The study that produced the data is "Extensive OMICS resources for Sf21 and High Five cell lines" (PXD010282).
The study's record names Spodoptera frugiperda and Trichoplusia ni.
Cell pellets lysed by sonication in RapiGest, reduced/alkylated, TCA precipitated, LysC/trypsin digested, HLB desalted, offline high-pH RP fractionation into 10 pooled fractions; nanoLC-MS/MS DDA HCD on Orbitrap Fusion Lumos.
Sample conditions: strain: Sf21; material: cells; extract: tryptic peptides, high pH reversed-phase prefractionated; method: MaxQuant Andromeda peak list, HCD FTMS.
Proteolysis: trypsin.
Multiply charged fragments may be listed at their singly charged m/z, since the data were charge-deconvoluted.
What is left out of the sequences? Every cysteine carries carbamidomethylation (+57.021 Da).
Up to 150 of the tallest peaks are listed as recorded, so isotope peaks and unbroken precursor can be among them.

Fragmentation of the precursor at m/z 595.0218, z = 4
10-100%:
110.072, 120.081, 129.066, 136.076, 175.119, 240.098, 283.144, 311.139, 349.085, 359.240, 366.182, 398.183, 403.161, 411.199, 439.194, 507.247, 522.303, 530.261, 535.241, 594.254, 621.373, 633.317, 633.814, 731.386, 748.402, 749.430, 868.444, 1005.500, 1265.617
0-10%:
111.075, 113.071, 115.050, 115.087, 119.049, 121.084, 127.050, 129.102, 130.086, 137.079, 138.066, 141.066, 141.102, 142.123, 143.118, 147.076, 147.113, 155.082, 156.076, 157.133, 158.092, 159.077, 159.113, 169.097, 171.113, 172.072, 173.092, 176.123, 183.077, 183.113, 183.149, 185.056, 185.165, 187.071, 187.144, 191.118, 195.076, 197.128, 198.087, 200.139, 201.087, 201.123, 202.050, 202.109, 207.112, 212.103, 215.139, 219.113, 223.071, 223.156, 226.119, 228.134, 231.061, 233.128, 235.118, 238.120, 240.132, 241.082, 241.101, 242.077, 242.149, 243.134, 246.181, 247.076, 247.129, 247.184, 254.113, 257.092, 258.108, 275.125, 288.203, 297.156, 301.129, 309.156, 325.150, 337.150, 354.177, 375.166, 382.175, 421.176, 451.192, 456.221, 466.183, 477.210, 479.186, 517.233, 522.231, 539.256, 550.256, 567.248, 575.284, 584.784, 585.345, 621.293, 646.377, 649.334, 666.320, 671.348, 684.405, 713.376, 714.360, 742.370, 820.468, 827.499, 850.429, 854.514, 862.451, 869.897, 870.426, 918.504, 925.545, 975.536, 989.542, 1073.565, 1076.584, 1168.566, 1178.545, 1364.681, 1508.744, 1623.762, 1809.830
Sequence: EQYFADDGSVPYHHPPNFTR (prob. 0.99)
PTMs: none | Mass error: +0.9 ppm | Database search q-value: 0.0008 | Neutral mass: 2376.058 Da | Residues whose order the peaks leave open: E1-Q2, G8-S9, P15-T19
Matched peaks:
y1	175.119
y6	731.386
y7	868.444
y8	1005.500
y9	1168.566
y9^2	584.784
y10	1265.617
y10^2	633.317
y11	1364.681
y13	1508.744
y14	1623.762
y15^2	869.897
y16	1809.830
b2	258.108
b3	421.176
y1-NH3	158.092
y5-NH3^2	309.156
y6-H2O	713.376
y6-NH3	714.360
y7-H2O	850.429
b2-H2O	240.098
b2-NH3	241.082
b3-H2O	403.161
internal-AD-CO	159.077
internal-AD	187.071
internal-FA-CO	191.118
internal-VP	197.128
internal-PN	212.103
internal-FA	219.113
internal-DD	231.061
internal-HP	235.118
internal-HH-CO	247.129
internal-HH	275.125
internal-YF-CO	283.144
internal-YH	301.129
internal-YF	311.139
internal-YFA	382.175
internal-PYH	398.183
internal-PPNF	456.221
internal-PYHH	535.241
immonium H	110.072
immonium F	120.081
immonium Y	136.076
immonium H iso1	111.075
immonium F iso1	121.084
immonium Y iso1	137.079
y1 iso1	176.123
b2-H2O iso1	241.101
y10^2 iso1	633.814